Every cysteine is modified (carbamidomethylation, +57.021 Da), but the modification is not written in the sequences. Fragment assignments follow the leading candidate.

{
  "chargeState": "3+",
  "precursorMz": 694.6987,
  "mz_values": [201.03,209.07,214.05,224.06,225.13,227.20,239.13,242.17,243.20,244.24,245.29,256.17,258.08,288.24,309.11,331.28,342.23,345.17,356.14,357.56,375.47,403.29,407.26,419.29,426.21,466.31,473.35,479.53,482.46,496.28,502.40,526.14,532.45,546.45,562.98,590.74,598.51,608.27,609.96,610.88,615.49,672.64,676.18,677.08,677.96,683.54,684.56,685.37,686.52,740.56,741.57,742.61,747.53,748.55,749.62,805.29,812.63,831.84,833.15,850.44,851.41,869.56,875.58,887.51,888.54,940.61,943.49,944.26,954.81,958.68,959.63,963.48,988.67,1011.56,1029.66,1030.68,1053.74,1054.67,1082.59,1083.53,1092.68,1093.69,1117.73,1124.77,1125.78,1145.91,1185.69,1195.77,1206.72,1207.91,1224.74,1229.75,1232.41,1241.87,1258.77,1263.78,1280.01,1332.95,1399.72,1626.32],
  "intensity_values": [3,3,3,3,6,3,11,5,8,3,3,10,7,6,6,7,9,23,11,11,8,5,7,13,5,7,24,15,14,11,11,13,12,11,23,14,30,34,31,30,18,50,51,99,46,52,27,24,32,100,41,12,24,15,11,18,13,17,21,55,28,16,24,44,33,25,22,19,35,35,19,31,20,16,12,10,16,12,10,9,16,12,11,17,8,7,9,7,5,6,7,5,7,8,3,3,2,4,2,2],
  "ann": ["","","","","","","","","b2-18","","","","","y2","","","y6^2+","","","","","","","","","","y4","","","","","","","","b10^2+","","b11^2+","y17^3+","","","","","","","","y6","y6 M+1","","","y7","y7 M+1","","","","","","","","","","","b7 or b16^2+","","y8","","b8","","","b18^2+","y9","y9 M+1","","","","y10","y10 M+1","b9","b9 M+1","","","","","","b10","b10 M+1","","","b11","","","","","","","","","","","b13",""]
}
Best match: FIHDQDIAIAAM[Oxidation]GPIQGLR [confident]
Theoretical neutral mass: 2081.0728 Da; Mass error: +0.7 ppm; Explained intensity: 35%; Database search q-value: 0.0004; Neutral mass: 2081.074 Da

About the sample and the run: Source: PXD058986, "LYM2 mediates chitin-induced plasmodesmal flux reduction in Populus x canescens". This sample is of Populus tremula x Populus alba origin. The study asks whether poplar LYM2 paralogs and PcLYM2-2 splice variants are made as proteins and bind chitin. Leaf protein extracts of soil-grown grey poplar were enriched on chitin magnetic beads, and the pull-downs were separated by SDS-PAGE, digested in-gel and analysed by LC-MS/MS; there is no control group. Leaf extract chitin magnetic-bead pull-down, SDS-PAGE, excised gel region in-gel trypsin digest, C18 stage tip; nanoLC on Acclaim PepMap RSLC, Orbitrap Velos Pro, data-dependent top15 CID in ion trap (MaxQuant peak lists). Sample conditions: strain: INRA 717-1B4; material: leaf; extract: chitin bead affinity pull-down, SDS-PAGE gel slice in-gel tryptic digest. For digestion, trypsin was used. Acquisition was done on LTQ Orbitrap Velos. Fragment tolerance: 0.5 m/z.